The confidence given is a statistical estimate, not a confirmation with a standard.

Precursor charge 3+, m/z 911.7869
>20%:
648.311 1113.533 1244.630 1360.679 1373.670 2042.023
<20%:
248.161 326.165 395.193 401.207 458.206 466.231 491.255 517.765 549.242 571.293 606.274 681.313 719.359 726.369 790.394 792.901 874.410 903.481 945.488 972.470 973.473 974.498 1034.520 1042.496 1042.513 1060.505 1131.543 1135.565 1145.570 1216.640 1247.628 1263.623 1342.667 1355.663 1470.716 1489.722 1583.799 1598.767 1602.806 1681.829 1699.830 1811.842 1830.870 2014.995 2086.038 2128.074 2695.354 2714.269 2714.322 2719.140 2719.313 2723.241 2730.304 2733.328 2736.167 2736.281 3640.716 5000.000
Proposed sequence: RDNYVPEVSALEPQTMIAIDQDTK
Certainty: 99%
Not ruled out: n/a
Modified residues: none; Molecular formula: C117H189N31O42S; Mass error: +2.3 ppm; Source protein: Small ribosomal subunit protein eS17 (EDS130_LOCUS29502, A0A815BZB1); Residues: 81-104; Observed mass: 2732.339 Da; Order not fixed by the main ion series: R1-Y4, P6-E7, D20-D22, T23-K24
Ions assigned: 248.161 -> y2, 458.206 -> internal-PQTM, 517.765 -> y9^2, 549.242 -> b4, 571.293 -> internal-PQTMI, 606.274 -> y5, 648.311 -> b5, 719.359 -> y6, 790.394 -> y7, 792.901 -> y14-H2O^2, 874.410 -> b7, 903.481 -> y8, 973.473 -> b8, 1034.520 -> y9, 1042.496 -> b9-H2O, 1060.505 -> b9, 1113.533 -> b10-H2O, 1131.543 -> b10, 1135.565 -> y10, 1216.640 -> a11, 1244.630 -> b11, 1263.623 -> y11, 1342.667 -> y12-H2O, 1355.663 -> b12-H2O, 1360.679 -> y12, 1373.670 -> b12, 1470.716 -> b13, 1489.722 -> y13, 1598.767 -> b14, 1602.806 -> y14, 1681.829 -> b15-H2O, 1699.830 -> b15, 1830.870 -> b16, 2014.995 -> b18, 2086.038 -> y19, 2128.074 -> b19, 2733.328 -> parent

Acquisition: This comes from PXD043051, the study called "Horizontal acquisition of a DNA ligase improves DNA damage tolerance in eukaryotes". In terms of species, the sample is from Adineta vaga. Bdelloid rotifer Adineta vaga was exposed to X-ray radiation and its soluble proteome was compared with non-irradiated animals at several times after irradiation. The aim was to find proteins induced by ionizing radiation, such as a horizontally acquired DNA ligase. Proteins were digested with trypsin. Tandem mass spectra were obtained on timsTOF Pro.